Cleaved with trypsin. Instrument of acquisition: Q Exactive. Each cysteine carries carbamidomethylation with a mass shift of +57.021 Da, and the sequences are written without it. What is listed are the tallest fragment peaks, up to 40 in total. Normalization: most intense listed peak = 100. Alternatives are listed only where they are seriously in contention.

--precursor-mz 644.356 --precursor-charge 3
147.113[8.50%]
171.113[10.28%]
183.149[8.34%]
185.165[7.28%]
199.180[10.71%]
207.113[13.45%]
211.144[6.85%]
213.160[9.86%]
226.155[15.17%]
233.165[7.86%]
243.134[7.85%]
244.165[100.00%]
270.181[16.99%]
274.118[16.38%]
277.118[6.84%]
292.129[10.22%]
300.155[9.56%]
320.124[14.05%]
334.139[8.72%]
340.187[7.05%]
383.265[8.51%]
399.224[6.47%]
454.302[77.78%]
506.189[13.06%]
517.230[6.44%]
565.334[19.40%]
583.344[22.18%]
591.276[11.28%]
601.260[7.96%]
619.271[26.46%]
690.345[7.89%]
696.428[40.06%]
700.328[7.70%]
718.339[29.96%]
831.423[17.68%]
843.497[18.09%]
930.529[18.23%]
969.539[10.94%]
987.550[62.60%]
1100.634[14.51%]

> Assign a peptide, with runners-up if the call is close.
  DGFEGIVLIGSFLEPLPK | 0.99

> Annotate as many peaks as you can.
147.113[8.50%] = y1
171.113[10.28%] = GI internal
183.149[8.34%] = PL-CO internal
185.165[7.28%] = IV-CO internal
199.180[10.71%] = n/a
207.113[13.45%] = n/a
211.144[6.85%] = PL internal
213.160[9.86%] = IV internal
226.155[15.17%] = y2-H2O
233.165[7.86%] = n/a
243.134[7.85%] = LE internal
244.165[100.00%] = y2
270.181[16.99%] = GIV internal
274.118[16.38%] = n/a
277.118[6.84%] = FE internal
292.129[10.22%] = a3
300.155[9.56%] = EGI internal
320.124[14.05%] = b3
334.139[8.72%] = GFE internal
340.187[7.05%] = LEP internal
383.265[8.51%] = GIVL internal
399.224[6.47%] = EGIV internal
454.302[77.78%] = y4
506.189[13.06%] = b5
517.230[6.44%] = n/a
565.334[19.40%] = y5-H2O
583.344[22.18%] = y5
591.276[11.28%] = a6
601.260[7.96%] = b6-H2O
619.271[26.46%] = b6
690.345[7.89%] = a7
696.428[40.06%] = y6
700.328[7.70%] = b7-H2O
718.339[29.96%] = b7
831.423[17.68%] = b8
843.497[18.09%] = y7
930.529[18.23%] = y8
969.539[10.94%] = y9-H2O
987.550[62.60%] = y9
1100.634[14.51%] = y10